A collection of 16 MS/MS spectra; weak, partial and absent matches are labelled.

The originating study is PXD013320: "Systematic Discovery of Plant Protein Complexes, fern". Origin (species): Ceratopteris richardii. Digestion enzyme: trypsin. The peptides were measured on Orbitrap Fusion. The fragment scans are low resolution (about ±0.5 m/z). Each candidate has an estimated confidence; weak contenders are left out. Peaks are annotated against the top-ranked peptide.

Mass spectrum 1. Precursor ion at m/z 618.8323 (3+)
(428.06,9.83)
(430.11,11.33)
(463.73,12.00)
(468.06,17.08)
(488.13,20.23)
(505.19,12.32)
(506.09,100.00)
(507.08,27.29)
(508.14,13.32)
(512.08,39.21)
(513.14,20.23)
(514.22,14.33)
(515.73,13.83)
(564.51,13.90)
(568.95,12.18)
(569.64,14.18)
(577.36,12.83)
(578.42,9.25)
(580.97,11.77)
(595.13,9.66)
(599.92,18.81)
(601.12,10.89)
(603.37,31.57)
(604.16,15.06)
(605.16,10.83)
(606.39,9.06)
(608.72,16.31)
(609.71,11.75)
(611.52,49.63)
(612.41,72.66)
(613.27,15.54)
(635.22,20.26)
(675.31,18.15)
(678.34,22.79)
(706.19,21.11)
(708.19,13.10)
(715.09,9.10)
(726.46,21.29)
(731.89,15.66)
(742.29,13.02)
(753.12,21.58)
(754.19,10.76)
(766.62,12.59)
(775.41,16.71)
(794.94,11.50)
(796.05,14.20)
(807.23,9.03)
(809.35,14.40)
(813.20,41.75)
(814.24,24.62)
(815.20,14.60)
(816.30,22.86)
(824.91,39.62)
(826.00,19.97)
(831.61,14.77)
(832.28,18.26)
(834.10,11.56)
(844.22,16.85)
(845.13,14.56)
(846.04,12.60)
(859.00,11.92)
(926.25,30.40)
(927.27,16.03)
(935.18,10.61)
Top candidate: no reliable match
Precursor neutral mass: 1853.475 Da

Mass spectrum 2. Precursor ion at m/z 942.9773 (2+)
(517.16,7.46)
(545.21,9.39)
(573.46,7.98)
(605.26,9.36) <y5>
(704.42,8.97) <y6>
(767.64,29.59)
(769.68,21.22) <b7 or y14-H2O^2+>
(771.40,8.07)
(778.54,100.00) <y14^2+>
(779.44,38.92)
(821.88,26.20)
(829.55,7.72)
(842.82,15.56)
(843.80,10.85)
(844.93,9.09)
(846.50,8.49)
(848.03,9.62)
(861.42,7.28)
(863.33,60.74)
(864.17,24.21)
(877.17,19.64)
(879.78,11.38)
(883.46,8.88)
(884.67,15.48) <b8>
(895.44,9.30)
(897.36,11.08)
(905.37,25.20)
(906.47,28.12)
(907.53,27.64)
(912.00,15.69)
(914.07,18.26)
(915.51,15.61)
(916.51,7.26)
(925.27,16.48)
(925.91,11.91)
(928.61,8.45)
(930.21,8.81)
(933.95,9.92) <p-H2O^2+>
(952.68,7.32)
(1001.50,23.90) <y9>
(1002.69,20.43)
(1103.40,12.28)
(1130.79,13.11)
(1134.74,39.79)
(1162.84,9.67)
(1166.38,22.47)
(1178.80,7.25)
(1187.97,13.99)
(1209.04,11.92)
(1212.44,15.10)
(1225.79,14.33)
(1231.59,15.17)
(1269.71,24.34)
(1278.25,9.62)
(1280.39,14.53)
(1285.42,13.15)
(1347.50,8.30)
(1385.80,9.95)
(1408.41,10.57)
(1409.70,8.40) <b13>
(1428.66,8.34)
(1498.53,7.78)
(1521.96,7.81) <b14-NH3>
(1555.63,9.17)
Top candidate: LSEPIDNDPSLVEESLK
Confidence: 70%
Also possible: none of these (prob. 30%)
Precursor neutral mass: 1883.940 Da

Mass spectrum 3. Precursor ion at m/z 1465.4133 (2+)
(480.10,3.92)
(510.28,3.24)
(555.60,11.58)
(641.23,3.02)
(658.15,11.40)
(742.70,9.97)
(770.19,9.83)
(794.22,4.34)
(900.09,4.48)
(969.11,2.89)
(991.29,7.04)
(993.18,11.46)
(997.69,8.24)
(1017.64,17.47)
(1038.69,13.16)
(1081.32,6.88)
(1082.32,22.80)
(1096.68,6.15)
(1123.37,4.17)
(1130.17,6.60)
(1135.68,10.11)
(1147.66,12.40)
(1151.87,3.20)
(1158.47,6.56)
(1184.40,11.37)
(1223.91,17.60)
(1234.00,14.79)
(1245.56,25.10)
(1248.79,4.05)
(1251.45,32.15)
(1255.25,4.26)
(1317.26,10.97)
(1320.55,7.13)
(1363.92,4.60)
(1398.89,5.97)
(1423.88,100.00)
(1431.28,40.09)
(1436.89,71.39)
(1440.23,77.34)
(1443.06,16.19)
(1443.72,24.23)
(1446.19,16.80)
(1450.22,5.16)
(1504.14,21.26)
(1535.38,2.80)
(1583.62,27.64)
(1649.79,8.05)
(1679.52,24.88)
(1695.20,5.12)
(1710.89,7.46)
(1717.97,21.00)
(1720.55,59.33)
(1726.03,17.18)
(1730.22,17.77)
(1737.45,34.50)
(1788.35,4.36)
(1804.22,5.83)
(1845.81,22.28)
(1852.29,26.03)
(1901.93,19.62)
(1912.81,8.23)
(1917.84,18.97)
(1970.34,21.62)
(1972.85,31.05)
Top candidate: unknown
Precursor neutral mass: 2928.812 Da

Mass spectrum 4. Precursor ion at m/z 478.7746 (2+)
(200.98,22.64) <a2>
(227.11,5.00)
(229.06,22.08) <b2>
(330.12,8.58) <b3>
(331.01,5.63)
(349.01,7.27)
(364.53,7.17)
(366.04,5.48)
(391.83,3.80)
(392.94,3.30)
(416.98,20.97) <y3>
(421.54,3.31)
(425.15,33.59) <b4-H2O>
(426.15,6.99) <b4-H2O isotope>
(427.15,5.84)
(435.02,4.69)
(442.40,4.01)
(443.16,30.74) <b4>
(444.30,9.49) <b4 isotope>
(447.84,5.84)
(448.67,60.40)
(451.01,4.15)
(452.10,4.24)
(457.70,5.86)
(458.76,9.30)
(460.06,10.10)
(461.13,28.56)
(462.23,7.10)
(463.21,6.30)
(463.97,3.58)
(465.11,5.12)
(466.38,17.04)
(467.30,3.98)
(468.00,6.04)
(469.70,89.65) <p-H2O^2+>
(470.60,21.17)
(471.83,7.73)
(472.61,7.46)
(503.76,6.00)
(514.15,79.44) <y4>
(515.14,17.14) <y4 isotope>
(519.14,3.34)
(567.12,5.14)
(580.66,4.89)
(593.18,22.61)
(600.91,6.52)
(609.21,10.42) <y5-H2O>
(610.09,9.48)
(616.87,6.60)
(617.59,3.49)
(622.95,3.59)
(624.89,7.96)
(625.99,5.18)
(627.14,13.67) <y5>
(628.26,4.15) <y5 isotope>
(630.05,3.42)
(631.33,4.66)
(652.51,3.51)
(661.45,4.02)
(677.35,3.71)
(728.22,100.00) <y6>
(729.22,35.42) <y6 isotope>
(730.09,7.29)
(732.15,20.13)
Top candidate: DITLPEIR
Confidence: 70%
Also possible: none of these (prob. 30%)
Precursor neutral mass: 955.535 Da

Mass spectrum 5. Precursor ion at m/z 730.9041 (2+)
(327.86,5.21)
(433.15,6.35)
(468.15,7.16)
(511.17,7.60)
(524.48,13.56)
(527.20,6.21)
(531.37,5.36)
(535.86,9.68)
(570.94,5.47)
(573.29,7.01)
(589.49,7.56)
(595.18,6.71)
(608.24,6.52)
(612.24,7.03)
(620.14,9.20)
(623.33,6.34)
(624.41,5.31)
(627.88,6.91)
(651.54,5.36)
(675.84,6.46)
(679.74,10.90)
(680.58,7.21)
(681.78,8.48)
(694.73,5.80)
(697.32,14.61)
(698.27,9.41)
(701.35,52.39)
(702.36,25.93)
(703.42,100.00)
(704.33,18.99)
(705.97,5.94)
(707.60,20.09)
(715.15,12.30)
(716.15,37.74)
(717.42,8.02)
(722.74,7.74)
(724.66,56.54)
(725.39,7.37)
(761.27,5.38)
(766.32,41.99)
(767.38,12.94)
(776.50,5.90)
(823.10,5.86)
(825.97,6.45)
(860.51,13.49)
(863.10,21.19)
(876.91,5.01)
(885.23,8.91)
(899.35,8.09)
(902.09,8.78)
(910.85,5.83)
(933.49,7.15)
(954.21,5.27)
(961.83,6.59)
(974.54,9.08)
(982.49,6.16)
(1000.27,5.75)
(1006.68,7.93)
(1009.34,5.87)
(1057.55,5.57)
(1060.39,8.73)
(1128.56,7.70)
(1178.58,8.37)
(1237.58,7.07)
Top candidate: unassigned
Precursor neutral mass: 1459.794 Da

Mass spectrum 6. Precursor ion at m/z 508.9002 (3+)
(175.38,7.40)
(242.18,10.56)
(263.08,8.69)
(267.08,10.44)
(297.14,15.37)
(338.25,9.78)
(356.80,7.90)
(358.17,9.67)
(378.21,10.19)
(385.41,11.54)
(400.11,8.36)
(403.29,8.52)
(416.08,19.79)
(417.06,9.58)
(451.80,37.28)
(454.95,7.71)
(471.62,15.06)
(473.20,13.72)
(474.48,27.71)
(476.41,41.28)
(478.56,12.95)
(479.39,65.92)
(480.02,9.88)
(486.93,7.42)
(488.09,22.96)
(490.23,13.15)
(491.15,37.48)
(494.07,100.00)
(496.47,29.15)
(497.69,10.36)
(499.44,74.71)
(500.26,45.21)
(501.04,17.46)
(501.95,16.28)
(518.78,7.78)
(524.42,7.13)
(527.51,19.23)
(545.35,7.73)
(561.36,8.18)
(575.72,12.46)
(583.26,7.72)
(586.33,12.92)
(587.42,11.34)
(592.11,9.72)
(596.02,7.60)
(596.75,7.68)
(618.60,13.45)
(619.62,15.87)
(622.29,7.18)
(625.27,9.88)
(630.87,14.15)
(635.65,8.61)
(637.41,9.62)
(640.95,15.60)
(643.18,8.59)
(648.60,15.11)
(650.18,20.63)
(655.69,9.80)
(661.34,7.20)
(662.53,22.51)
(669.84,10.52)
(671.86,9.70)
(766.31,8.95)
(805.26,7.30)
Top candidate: none found
Precursor neutral mass: 1523.679 Da

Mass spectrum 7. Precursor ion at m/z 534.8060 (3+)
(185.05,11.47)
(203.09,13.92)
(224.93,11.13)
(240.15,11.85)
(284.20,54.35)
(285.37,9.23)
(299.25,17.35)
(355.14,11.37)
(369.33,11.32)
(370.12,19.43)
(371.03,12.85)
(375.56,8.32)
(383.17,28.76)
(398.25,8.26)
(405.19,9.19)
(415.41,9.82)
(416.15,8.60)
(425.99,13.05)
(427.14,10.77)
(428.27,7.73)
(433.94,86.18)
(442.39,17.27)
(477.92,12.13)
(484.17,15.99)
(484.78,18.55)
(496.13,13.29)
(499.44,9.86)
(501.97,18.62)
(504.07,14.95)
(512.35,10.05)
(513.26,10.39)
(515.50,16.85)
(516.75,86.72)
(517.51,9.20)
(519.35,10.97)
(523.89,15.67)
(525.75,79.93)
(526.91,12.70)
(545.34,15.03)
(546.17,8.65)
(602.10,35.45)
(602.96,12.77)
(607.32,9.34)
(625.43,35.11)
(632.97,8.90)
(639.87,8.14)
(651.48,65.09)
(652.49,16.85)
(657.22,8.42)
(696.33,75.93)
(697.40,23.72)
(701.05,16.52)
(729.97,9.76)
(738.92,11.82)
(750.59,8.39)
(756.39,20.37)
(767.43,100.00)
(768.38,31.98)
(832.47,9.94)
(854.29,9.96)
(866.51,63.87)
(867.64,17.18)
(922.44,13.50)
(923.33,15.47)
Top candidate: no peptide assigned
Precursor neutral mass: 1601.396 Da

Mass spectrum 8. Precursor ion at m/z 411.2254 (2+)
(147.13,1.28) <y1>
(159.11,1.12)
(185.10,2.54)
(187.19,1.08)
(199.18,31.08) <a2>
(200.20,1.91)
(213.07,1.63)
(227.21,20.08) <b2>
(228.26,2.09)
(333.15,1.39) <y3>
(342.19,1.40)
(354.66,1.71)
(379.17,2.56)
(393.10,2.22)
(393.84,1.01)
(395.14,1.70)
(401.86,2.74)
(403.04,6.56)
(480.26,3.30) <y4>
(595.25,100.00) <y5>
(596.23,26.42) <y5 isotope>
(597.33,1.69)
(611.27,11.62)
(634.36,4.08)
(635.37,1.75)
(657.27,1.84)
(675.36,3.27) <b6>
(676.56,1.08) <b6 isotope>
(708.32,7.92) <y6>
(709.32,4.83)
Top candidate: LIDM[Oxidation]SVK
Confidence: 90%
Mass error: -0.2 ppm | Backbone bonds with an ion: 5 of 6 | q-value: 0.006 | Precursor neutral mass: 820.436 Da

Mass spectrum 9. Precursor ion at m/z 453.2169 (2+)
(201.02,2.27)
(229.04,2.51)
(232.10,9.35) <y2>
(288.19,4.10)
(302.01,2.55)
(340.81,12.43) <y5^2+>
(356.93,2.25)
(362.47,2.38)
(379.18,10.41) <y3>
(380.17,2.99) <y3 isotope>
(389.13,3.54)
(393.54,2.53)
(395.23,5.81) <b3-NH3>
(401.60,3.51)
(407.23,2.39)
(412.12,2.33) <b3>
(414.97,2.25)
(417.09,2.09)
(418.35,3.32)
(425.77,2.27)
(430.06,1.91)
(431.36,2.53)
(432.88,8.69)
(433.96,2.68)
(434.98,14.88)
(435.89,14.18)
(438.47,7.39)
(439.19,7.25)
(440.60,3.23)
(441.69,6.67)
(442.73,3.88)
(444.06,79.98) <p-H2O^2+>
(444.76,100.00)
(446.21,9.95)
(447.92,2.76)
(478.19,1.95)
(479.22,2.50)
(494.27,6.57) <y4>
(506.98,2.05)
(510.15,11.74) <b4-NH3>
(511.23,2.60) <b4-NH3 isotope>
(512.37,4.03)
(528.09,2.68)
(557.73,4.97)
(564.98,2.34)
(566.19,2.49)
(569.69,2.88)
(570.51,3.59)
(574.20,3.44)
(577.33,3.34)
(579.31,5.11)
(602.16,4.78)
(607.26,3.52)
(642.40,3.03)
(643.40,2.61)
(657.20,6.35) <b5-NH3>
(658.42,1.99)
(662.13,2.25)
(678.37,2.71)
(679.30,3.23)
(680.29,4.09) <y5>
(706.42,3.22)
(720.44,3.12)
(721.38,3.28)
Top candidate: QPWDFGR
Confidence: 75%
Also possible: none of these (prob. 25%)
Precursor neutral mass: 904.419 Da

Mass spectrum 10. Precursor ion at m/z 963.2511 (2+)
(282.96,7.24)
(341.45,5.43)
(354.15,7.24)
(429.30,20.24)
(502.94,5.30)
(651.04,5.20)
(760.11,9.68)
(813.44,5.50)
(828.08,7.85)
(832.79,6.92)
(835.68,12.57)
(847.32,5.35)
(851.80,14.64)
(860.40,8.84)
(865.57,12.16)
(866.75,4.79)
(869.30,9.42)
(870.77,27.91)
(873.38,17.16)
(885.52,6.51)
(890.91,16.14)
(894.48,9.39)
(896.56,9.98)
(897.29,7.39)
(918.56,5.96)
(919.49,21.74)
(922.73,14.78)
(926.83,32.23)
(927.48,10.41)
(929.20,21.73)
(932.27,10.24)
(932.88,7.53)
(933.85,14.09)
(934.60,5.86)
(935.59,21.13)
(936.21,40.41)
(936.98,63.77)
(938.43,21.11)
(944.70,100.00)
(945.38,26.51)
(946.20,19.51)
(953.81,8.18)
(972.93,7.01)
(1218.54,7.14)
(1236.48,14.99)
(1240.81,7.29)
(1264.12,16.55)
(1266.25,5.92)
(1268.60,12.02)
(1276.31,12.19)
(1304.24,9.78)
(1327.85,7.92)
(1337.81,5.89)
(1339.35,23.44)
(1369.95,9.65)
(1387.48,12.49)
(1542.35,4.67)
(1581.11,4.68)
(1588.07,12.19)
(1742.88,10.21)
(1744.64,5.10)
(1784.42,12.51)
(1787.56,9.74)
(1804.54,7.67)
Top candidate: no confident match
Precursor neutral mass: 1924.488 Da

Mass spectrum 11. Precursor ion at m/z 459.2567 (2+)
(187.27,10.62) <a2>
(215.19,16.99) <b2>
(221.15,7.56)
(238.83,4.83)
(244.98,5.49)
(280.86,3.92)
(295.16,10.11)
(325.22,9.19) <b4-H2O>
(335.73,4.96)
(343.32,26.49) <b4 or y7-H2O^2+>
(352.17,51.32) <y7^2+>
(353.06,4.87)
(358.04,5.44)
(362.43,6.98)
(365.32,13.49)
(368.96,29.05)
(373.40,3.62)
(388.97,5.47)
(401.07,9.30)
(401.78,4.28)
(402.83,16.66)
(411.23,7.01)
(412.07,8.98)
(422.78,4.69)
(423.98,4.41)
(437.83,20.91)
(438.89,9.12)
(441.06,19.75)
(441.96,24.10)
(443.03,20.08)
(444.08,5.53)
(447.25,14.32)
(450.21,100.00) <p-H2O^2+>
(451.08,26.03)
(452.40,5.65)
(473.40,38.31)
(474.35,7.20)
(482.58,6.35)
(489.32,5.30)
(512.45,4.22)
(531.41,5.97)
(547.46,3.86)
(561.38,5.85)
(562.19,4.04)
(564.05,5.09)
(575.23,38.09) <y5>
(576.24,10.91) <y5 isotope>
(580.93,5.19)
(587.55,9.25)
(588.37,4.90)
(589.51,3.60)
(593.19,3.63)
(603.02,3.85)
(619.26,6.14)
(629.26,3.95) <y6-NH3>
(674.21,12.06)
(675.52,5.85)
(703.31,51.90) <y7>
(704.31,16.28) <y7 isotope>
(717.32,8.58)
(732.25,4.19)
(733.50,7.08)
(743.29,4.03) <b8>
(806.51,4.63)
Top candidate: TLGATADIR
Confidence: 55%
Also possible: none of these (prob. 45%)
Precursor neutral mass: 916.499 Da

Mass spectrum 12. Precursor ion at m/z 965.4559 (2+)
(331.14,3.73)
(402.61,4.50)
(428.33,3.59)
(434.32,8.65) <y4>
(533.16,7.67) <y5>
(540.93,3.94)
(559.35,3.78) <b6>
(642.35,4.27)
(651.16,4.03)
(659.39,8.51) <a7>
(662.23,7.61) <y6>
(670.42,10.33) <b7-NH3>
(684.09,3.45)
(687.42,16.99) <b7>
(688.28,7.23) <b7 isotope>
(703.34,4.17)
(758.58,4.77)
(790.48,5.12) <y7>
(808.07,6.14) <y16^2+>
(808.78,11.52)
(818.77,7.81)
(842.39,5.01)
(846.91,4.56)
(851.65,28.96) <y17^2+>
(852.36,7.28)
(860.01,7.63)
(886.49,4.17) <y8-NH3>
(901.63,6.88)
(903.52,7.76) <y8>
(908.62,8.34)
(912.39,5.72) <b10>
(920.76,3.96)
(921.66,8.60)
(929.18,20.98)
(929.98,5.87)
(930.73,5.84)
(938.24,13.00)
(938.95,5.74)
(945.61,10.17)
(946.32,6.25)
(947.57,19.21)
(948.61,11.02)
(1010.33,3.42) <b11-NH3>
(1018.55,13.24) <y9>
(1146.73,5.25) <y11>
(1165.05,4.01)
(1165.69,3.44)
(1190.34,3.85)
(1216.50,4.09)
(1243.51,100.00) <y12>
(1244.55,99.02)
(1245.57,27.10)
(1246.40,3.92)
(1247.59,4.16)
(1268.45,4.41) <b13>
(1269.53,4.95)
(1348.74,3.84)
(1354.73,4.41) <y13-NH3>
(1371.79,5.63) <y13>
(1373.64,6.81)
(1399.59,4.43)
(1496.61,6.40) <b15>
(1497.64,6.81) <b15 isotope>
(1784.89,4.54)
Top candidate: DISGGEQPGADLQEVSAEK
Confidence: 98%
Mass error: +0.5 ppm | Backbone bonds with an ion: 11 of 18 | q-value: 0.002 | Precursor neutral mass: 1928.897 Da

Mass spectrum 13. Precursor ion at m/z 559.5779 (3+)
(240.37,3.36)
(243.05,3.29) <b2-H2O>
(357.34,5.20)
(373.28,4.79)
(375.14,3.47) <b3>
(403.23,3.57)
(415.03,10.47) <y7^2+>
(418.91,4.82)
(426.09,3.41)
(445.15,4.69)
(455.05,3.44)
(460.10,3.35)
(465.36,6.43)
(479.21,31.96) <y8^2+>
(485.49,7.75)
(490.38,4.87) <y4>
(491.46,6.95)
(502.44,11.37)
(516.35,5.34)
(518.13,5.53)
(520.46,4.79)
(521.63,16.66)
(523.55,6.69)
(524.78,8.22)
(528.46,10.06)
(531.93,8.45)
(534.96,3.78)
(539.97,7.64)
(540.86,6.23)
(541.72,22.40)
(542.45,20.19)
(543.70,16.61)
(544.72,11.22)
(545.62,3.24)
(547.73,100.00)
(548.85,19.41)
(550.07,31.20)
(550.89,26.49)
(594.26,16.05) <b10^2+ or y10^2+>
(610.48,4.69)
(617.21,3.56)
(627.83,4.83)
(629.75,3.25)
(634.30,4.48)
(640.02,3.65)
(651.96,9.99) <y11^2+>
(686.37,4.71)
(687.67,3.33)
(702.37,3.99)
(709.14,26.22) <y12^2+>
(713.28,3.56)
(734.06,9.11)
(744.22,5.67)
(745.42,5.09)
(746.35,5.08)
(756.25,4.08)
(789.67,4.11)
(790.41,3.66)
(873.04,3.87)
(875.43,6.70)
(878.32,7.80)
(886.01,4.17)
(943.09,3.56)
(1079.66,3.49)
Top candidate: EMNDTEENSHLTTR
Confidence: 99%
Mass error: +0.7 ppm | Backbone bonds with an ion: 5 of 13 | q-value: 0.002 | Precursor neutral mass: 1675.712 Da

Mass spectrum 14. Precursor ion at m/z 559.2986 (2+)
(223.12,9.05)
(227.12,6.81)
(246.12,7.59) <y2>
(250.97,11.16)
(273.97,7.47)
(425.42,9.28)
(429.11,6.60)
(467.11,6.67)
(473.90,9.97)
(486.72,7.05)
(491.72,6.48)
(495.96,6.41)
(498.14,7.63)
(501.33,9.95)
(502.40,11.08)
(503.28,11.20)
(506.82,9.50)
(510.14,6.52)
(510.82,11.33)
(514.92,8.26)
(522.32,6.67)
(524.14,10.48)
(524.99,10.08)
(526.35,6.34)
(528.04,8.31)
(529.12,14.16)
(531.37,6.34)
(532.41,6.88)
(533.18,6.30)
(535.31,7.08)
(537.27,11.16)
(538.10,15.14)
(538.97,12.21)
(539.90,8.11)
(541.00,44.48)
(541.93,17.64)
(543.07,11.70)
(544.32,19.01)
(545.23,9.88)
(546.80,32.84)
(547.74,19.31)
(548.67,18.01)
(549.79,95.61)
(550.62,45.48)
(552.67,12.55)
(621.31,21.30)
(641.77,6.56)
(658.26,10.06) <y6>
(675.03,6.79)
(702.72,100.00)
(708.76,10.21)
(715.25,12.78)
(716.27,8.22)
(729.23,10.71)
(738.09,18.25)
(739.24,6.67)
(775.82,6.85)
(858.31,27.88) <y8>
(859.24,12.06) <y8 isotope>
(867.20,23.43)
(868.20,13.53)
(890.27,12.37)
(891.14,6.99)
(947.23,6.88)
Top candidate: VC[Carbamidomethyl]EAIEGLVK
Confidence: 70%
Also possible: none of these (prob. 30%)
Precursor neutral mass: 1116.583 Da

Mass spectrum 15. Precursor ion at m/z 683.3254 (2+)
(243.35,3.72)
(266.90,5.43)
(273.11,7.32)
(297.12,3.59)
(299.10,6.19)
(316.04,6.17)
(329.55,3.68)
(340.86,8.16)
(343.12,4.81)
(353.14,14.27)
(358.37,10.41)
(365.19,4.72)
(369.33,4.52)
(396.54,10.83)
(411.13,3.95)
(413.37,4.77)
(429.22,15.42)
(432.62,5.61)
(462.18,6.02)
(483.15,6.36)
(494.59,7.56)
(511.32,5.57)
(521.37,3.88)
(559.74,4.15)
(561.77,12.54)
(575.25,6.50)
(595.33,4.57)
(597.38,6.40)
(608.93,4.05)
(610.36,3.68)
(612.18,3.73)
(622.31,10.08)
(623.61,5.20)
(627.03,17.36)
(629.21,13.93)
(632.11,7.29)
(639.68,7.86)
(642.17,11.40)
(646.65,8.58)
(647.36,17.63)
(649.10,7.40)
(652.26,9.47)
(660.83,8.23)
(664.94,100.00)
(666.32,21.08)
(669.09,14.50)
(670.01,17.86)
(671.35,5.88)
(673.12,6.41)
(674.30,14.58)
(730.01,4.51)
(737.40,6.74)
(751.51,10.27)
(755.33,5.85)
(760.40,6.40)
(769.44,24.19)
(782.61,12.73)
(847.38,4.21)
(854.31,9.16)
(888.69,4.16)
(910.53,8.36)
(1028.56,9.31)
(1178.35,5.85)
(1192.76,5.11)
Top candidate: unknown
Precursor neutral mass: 1364.636 Da

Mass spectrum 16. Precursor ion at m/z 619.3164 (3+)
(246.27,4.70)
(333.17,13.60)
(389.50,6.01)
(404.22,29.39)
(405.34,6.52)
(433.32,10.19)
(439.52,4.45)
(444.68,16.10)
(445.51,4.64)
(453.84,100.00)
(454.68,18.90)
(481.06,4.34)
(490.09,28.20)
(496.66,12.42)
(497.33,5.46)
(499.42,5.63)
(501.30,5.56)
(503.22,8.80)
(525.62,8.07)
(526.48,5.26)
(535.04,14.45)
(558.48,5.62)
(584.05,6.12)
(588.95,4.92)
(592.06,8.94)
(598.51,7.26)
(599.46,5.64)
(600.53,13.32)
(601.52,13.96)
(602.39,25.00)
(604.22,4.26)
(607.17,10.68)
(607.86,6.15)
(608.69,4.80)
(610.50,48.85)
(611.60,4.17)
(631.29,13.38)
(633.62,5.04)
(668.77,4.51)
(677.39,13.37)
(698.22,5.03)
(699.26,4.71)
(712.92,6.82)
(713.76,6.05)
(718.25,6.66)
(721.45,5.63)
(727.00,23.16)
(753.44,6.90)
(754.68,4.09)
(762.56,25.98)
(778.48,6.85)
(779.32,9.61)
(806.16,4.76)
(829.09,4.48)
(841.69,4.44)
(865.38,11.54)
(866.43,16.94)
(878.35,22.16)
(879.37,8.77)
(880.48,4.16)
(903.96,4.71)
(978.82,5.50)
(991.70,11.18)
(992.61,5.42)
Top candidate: no confident match
Precursor neutral mass: 1854.927 Da